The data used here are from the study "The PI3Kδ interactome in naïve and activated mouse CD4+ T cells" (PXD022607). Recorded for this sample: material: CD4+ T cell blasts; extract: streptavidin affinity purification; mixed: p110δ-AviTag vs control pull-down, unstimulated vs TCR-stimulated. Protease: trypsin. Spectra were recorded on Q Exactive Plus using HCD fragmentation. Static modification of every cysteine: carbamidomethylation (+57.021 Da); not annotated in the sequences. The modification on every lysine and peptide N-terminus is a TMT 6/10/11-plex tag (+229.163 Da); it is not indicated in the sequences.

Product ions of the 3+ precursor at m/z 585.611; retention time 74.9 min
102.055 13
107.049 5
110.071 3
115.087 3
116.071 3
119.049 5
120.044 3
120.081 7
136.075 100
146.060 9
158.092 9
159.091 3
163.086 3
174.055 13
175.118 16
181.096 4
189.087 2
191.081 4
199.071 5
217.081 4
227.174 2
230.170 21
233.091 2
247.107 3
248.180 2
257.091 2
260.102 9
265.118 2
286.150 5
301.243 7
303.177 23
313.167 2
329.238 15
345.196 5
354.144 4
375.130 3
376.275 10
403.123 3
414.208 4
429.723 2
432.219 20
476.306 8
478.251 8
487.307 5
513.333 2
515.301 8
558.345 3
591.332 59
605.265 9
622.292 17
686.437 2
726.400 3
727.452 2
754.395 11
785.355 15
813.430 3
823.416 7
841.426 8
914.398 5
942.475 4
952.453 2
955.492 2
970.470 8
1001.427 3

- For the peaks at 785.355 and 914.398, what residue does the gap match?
  The spacing of 129.043 matches glutamate (E), whose residue mass is 129.043.

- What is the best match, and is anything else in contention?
  1. VFDYSEYW(+3.99)EGAR	0.90

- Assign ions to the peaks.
  175.118 -> y(1), 303.177 -> y(3), 432.219 -> y(4), 622.292 -> y(5), 785.355 -> y(6), 914.398 -> y(7), 1001.427 -> y(8), 329.238 -> b(1), 476.306 -> b(2), 591.332 -> b(3), 754.395 -> b(4), 841.426 -> b(5), 970.470 -> b(6), 158.092 -> y(1)-NH3, 286.150 -> y(3)-NH3, 414.208 -> y(4)-H2O, 605.265 -> y(5)-NH3, 823.416 -> b(5)-H2O, 952.453 -> b(6)-H2O, 301.243 -> a(1), 726.400 -> a(4), 813.430 -> a(5), 942.475 -> a(6), 189.087 -> int SE-CO, 199.071 -> int SE-H2O, 217.081 -> int SE, 354.144 -> int YW(+3.99), 102.055 -> imm E, 120.081 -> imm F, 136.075 -> imm Y, 159.091 -> imm W, 230.170 -> whole tag

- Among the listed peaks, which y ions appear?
  y1, y3, y4, y5, y6, y7 and y8.

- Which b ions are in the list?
  b1, b2, b3, b4, b5 and b6.

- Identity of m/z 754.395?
  mz=754.395; ion=b(4); description=the first 4 residues (VFDY), charge 1+

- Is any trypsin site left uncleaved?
  Count: 0.